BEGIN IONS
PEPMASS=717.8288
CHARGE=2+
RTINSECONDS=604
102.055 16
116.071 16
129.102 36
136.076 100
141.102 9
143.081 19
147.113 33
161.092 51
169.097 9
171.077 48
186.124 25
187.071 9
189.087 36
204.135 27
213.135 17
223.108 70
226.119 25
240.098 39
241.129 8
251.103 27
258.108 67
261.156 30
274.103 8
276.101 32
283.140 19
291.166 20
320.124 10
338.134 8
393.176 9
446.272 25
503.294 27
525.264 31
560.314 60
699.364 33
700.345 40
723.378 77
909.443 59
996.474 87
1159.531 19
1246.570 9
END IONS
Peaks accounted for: 147.113 y1+, 204.135 y2+, 261.156 y3+, 446.272 y4+, 503.294 y5+, 560.314 y6+, 723.378 y7+, 909.443 y9+, 996.474 y10+, 1159.531 y11+, 1246.570 y12+, 189.087 b2+, 129.102 y1-H2O+, 186.124 y2-H2O+, 171.077 b2-H2O+, 258.108 b3-H2O+, 161.092 a2+, 187.071 int. GE, 223.108 int. SY-CO, 251.103 int. SY, 274.103 int. SGE, 320.124 int. SSY-H2O, 338.134 int. SSY, 102.055 imm E, 136.076 imm Y
Best match: TSSYSGEYGGK[Carbamidomethyl]GGK
Estimated confidence: 90%
Runners-up: none close
Mass error: +0.5 ppm
Matched intensity: 75%
Bond coverage: 11 of 13
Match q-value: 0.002
Species: Mus musculus
Neutral mass: 1433.643 Da

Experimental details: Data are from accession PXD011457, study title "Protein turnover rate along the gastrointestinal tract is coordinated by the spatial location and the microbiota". Species sampled: Mus musculus. Recorded for this sample: treatment: germ-free. The peptides result from digestion with trypsin. Which fragmentation method? HCD.